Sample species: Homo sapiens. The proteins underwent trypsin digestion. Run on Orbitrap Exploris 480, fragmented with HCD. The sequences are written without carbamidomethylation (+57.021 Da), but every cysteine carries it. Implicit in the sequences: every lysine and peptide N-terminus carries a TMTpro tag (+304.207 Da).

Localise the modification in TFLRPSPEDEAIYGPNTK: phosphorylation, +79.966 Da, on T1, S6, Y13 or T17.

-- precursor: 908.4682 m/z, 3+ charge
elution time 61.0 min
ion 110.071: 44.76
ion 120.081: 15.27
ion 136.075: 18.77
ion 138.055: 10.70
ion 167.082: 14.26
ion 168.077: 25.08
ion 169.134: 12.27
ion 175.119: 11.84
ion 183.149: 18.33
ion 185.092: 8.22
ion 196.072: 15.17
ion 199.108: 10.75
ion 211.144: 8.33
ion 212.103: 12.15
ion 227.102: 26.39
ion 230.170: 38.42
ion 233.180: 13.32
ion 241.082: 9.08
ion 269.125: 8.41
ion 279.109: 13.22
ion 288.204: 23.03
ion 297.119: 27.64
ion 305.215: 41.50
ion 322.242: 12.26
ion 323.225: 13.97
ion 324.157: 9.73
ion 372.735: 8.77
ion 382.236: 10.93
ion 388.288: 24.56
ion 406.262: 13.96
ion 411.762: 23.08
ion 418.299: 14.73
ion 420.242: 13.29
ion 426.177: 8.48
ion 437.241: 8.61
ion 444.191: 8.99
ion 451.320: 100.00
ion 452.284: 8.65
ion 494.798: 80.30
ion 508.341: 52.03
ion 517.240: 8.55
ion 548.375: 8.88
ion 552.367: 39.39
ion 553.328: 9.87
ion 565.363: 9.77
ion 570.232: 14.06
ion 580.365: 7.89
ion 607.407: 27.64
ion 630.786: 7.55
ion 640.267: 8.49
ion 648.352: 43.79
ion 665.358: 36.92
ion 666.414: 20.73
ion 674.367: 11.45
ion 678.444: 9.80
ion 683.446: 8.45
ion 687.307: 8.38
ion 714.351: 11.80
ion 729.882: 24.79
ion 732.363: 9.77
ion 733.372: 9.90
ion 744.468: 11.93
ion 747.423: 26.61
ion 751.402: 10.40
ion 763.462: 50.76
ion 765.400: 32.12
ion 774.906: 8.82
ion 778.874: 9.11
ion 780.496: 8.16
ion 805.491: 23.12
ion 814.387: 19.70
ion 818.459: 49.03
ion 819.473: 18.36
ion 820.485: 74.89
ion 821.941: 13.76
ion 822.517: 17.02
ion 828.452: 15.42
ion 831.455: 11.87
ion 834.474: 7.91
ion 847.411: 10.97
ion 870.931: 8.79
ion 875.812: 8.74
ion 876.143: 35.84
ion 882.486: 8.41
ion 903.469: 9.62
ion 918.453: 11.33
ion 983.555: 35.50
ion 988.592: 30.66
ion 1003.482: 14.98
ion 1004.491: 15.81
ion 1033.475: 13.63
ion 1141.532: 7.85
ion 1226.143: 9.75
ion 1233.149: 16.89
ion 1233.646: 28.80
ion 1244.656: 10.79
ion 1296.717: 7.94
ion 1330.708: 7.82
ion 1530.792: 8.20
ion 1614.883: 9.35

Fits S6, not T1: b1 at 406.262, b4^2+ at 411.762 and b4 at 822.517. Evidence: b9^2+ at 714.351, b11^2+ at 814.387 and y6 at 983.555. Fits S6. Does not fit Y13. The site that agrees with y2 at 552.367, y4 at 763.462 and y5 at 820.485 is S6 and not T17. The peptide is TFLRPS[Phospho]PEDEAIYGPNTK, with the modification on S6.

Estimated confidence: firm, 99%
Assignments: {"y1": 451.320, "y2": 552.367, "y4": 763.462, "y4^2+": 382.236, "y5": 820.485, "y6": 983.555, "y9": 1296.717, "b1": 406.262, "b2": 553.328, "b3": 666.414, "b4": 822.517, "b4^2+": 411.762, "b9^2+": 714.351, "b10^2+": 778.874, "b11^2+": 814.387, "b12^2+": 870.931, "b4-NH3": 805.491, "b6-H3PO4": 988.592, "b6-H3PO4^2+": 494.798, "b9-H3PO4^2+": 665.358, "b10-H3PO4^2+": 729.882, "b11-H3PO4^2+": 765.400, "b12-H3PO4^2+": 821.941, "b13-H3PO4^2+": 903.469, "p-H3PO4^3+": 875.812, "internal GPN": 269.125, "immonium F": 120.081, "immonium Y": 136.075, "cleaved tag": 305.215}